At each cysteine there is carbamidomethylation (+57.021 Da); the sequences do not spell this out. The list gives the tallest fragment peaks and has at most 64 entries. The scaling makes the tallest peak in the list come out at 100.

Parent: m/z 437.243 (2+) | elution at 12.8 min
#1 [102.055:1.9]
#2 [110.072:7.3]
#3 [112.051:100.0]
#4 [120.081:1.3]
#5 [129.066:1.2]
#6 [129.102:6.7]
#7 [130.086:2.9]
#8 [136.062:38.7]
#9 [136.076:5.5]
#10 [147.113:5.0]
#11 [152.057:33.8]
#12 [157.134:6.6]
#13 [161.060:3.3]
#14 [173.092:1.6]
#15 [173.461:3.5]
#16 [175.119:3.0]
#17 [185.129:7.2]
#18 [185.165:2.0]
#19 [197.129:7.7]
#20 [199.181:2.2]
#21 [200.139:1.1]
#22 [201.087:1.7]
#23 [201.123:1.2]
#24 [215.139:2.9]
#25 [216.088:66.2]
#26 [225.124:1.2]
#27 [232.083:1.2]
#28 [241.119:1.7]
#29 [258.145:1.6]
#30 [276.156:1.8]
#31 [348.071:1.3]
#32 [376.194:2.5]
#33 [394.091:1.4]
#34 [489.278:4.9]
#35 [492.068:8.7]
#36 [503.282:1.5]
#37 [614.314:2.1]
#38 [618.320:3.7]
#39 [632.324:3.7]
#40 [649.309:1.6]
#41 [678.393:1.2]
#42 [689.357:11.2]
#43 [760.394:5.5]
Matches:
- LAAELSNR (confidence 90%)
PTMs: none
Elemental formula: C36H64N12O13
Calculated monoisotopic mass: 872.4716 Da
Share of listed intensity explained: 13%
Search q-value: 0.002
Observed mass: 872.471 Da
Stretches of unproven order: S6-N7
Identified fragments: E immonium (102.055), a2+ (157.134), y1+ (175.119), b2+ (185.129), y3+ (376.194), y4+ (489.278), y5+ (618.320), y6+ (689.357), y7+ (760.394)

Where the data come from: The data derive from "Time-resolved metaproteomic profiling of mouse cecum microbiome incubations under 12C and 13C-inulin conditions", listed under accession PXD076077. Protease: trypsin. Spectra were acquired by HCD fragmentation; the instrument was Orbitrap Fusion.